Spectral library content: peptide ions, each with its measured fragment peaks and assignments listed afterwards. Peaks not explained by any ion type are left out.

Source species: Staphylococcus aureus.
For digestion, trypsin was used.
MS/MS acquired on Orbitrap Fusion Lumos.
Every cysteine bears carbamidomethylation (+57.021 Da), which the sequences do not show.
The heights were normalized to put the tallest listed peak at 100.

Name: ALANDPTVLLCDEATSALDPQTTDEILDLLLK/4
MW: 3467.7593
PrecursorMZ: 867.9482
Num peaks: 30
133.04 19 imm C(cam)
147.11 18 y1
157.13 53 a2
185.13 49 b2
226.12 60 int PQ
229.12 23 int LD
245.08 29 int DE
260.20 40 y2
276.06 41 int CD
280.17 18 int PTV-H2O
298.18 23 int PTV
301.11 28 int AND
309.16 18 int PQT-H2O
327.17 17 int PQT
342.20 37 int ILD
373.28 19 y3
405.11 43 int CDE
455.29 24 int ILDL
485.24 30 b5
486.36 29 y4
601.39 34 y5
714.48 55 y6
764.38 35 b8-H2O
782.41 100 b8
827.56 37 y7
895.49 65 b9
956.61 39 y8
1071.62 50 y9
1172.68 34 y10
1273.72 93 y11
Conf.: firm

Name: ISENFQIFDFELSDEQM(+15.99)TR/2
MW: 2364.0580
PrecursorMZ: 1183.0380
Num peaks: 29
120.08 4 imm F
312.16 5 b3-H2O
331.13 9 int SEN
390.18 10 int NFQ
444.21 3 b4
478.19 8 int SENF
591.28 6 b5
616.31 15 y5-CH4SO
680.30 8 y5
701.32 4 b6-H2O
702.31 10 b6-NH3
719.33 6 b6
731.33 6 y6-CH4SO
795.32 4 y6
818.36 9 y7-CH4SO
882.37 10 y7
931.45 12 y8-CH4SO
995.44 9 y8
1060.49 11 y9-CH4SO
1124.48 4 y9
1207.56 31 y10-CH4SO
1271.56 17 y10
1322.58 39 y11-CH4SO
1386.59 12 y11
1469.66 100 y12-CH4SO
1533.65 49 y12
1582.73 46 y13-CH4SO
1646.73 13 y13
1710.80 10 y14-CH4SO
Conf.: firm